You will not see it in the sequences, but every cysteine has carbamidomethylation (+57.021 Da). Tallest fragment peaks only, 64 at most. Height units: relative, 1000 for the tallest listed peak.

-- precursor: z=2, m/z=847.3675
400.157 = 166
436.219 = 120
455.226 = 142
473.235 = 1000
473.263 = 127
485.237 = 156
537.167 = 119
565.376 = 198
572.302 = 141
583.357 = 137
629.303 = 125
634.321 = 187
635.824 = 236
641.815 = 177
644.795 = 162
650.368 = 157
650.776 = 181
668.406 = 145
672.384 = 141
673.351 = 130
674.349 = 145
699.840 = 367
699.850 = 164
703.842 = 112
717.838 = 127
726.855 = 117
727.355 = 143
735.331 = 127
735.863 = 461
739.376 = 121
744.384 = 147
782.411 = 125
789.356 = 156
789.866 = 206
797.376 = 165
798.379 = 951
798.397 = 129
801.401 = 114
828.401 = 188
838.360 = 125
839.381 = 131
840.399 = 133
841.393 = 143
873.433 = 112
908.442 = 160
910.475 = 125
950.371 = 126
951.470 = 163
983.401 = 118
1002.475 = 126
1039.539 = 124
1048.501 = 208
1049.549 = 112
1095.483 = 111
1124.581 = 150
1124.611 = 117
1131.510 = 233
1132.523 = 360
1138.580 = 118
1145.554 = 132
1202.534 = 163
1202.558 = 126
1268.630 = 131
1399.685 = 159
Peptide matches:
* S[Phospho]QMEEVQDELIHR, highly likely
Mods: phosphorylation on S1 | Matched intensity: 18% | Bonds covered: 5 of 12 | Protein's organism: Homo sapiens
Fragment matches:
| m/z | ion |
|---|---|
| 782.411 | y6 |
| 910.475 | y7 |
| 1138.580 | y9 |
| 634.321 | y10²⁺ |
| 699.840 | y11²⁺ |
| 650.368 | y5-NH3 |
| 798.379 | precursor-H3PO4²⁺ |
| 838.360 | precursor-H2O²⁺ |

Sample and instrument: Organism: Homo sapiens. Sample conditions: strain: HEK293T; material: cell lysate; extract: TiO2 phosphopeptide enrichment; genotype: GFP only (control). Protease for the digest: trypsin.